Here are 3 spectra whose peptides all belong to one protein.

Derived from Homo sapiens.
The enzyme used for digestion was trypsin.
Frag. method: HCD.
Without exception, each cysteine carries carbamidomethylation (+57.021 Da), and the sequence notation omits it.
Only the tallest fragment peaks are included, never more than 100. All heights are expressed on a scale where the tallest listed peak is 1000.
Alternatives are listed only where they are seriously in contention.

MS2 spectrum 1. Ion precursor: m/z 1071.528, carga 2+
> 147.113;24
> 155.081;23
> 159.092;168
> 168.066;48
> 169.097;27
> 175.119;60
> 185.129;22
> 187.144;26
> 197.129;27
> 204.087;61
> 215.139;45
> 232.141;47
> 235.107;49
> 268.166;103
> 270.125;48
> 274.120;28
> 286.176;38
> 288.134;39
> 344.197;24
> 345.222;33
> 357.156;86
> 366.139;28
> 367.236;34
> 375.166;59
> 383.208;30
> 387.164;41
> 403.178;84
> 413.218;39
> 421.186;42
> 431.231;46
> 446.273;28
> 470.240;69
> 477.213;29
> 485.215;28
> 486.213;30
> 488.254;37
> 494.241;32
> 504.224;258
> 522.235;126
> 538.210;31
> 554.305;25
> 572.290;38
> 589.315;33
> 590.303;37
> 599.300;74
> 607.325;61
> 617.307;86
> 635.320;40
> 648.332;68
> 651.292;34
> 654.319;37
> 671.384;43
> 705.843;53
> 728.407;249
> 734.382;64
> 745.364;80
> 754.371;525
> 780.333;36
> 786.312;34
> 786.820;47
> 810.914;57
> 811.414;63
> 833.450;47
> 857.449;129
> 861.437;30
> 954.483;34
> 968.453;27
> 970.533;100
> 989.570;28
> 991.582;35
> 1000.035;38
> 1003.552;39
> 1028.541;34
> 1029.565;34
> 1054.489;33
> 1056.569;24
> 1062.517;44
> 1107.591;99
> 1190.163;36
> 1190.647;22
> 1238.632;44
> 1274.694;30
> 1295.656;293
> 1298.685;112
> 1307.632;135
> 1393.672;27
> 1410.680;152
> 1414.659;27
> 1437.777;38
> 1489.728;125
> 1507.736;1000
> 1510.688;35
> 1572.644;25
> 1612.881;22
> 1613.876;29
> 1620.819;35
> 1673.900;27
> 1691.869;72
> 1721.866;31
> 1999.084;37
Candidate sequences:
1. FSWTLPN[Deamidated]GMHLEGPQTLGR (confidence 99%)
Fragment ions: y14 (1507.74) | y14++ (754.37) | y12 (1295.66) | b4-H2O (504.22) | y7 (728.41) | immonium W (159.09) | y13 (1410.68) | y8 (857.45) | b4 (522.24) | y14-H2O (1489.73) | y9 (970.53) | y10 (1107.59) | b5-H2O (617.31) | internal SWT-H2O (357.16) | b3-H2O (403.18) | y14-H2O++ (745.36) | y12++ (648.33) | y15++ 13C (811.41) | a5 (607.33) | y1 (175.12) | internal SWT (375.17) | y15++ (810.91) | y13++ (705.84) | b2 (235.11) | internal WT-H2O (270.13) | y2 (232.14) | internal TL (215.14) | parent-H2O++ (1062.52) | y11 (1238.63) | y6 (671.38) | b3 (421.19) | b5 (635.32) | internal WT (288.13) | internal SWTL (488.25) | y15 (1620.82) | internal PN[Deamidated]GMHL (651.29) | y17++ (954.48) | y3 (345.22) | a4 (494.24) | y16 (1721.87) | internal PN[Deamidated]GMH (538.21) | y16++ (861.44) | internal SW (274.12) | y4 (446.27) | b12 (1414.66) | internal TL-H2O (197.13) | internal TL-CO (187.14) | y10++ (554.31) | internal GP (155.08)

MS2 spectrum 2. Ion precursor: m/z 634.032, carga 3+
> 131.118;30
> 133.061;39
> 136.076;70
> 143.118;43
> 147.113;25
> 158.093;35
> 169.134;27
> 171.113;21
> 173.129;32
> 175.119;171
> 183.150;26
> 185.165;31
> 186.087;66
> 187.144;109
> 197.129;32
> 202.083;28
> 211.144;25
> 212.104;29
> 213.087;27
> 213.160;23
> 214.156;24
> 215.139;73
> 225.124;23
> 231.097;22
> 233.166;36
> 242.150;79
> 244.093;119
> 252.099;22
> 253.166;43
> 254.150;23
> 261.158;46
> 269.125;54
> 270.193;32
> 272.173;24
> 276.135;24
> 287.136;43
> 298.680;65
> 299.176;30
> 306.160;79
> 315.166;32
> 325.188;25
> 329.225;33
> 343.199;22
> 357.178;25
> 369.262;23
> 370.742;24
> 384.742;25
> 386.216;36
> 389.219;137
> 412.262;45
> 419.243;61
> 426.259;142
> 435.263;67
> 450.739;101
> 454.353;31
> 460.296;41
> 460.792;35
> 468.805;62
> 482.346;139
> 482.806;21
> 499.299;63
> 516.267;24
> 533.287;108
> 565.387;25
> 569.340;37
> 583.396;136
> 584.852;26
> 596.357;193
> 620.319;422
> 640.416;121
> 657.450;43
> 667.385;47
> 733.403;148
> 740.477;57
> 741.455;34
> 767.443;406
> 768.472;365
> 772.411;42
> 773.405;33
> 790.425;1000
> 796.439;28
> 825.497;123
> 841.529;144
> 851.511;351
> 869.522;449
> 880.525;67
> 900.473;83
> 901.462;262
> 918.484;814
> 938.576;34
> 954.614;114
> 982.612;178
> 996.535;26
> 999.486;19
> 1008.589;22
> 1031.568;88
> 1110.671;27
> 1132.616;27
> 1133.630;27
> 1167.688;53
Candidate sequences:
1. LRVITGQTLQGLSNLMR (confidence 99%)
Fragment ions: y7 (790.43) | y8 (918.48) | b8 (869.52) | y5 (620.32) | b7 (768.47) | b8-H2O (851.51) | y8-NH3 (901.46) | b9 (982.61) | y1 (175.12) | y6 (733.40) | a8 (841.53) | b8-H2O++ (426.26) | b4 (482.35) | b5 (583.40) | b6 (640.42) | a9 (954.61) | internal IT-CO (187.14) | y4 (533.29) | y8-H2O++ (450.74) | y9 (1031.57) | y8-H2O (900.47) | internal LQ (242.15) | y2 (306.16) | internal IT (215.14) | b8++ (435.26) | internal GQ (186.09) | y3 (419.24) | a7 (740.48) | internal TGQ-H2O (269.13) | b11 (1167.69) | internal GL-CO (143.12) | b2-NH3 (253.17) | internal TGQ (287.14) | y7-H2O (772.41) | b4-NH3++ (233.17) | y1-NH3 (158.09) | y7-NH3 (773.41) | internal LSN (315.17) | b2 (270.19) | internal IT-H2O (197.13) | a4 (454.35) | internal VI-CO (185.17) | internal SN (202.08) | b10 (1110.67) | y10 (1132.62) | b5-H2O (565.39) | b7++ (384.74) | internal QTL-H2O (325.19) | internal LQ-CO (214.16) | b3 (369.26) | internal VI (213.16) | internal QTL (343.20) | internal GL (171.11) | b9-H2O++ (482.81)

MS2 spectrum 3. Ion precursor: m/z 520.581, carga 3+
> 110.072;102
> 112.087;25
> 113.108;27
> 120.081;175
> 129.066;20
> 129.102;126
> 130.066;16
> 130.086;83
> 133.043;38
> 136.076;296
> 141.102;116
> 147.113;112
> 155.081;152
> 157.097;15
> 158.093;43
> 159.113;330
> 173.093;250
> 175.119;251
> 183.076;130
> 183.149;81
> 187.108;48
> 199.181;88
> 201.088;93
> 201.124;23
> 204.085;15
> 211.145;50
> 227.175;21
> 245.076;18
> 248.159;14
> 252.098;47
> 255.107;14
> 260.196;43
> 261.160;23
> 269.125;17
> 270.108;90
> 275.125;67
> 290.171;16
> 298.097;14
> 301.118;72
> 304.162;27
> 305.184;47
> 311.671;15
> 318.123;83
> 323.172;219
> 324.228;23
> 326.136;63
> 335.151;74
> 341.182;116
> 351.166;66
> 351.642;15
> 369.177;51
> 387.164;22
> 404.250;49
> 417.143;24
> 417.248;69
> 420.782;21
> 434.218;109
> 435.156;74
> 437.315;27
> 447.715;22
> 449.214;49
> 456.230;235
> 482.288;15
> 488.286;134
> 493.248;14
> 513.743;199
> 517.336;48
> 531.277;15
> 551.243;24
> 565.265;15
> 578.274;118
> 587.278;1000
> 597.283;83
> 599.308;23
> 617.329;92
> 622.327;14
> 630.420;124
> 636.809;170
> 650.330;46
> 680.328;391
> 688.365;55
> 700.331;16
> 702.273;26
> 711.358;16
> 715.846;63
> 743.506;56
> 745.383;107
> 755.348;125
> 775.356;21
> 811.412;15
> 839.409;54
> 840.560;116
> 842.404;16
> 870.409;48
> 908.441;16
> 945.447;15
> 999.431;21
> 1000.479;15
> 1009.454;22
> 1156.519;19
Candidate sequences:
1. EASVFDRGTYVCR (confidence 99%)
Fragment ions: y9++ (587.28) | y11++ (680.33) | internal SV-CO (159.11) | immonium Y (136.08) | y1 (175.12) | a2 (173.09) | y7++ (456.23) | y8++ (513.74) | immonium F (120.08) | y10++ (636.81) | b2-H2O (183.08) | y6 (755.35) | y9-H2O++ (578.27) | y3 (434.22) | b2 (201.09) | b3-H2O (270.11) | y2-NH3 (318.12) | y4 (597.28) | y2 (335.15) | y12++ (715.85) | b4-H2O (369.18) | internal SV (187.11) | y1-NH3 (158.09) | immonium C(cam) (133.04) | immonium R-NH3 (112.09) | y8-NH3 (1009.45) | y7-NH3++ (447.72) | y9-NH3 (1156.52) | b9-H2O (945.45)

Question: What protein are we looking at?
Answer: Matrix-remodeling-associated protein 5 (MXRA5, Q9NR99).